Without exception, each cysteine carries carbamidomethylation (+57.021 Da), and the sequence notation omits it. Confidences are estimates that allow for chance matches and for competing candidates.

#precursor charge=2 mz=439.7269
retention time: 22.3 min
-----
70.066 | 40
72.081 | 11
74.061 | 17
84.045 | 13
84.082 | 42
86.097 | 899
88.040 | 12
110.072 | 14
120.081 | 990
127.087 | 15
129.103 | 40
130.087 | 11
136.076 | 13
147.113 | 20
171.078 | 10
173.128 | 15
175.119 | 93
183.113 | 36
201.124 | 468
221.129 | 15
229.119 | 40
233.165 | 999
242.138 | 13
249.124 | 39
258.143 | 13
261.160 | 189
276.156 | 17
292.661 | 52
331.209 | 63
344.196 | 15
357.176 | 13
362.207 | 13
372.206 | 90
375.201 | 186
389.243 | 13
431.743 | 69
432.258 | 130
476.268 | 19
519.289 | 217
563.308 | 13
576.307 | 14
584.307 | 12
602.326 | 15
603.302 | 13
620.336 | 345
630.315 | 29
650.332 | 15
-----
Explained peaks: y1 +K (147.113); y2 +E (276.156); y3 +L (389.243); y4 +S (476.268); y5 +S (563.308); y6 +S (650.332); b2 +DL (229.119); b6 (603.302); y1-H2O (129.103); y1-NH3 (130.087); y2-H2O (258.143); a1 (88.040); a2 (201.124); immonium E-H2O (84.045); immonium K-NH3 (84.082); immonium L/I (86.097)
Peptide matches:
1. DLSSSLEK (confidence 99%)
Mods: none
Monoisotopic mass: 877.4393 Da
Precursor error: -0.0 ppm
Matched intensity: 30%
Backbone bonds with an ion: 6 of 7
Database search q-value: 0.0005
Protein match: Flagellin B (flaB, Q07911)
Measured neutral mass: 877.439 Da

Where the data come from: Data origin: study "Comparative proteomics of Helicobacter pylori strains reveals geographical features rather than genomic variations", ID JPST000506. The sample: organism: Helicobacter pylori. The proteins had been digested by trypsin.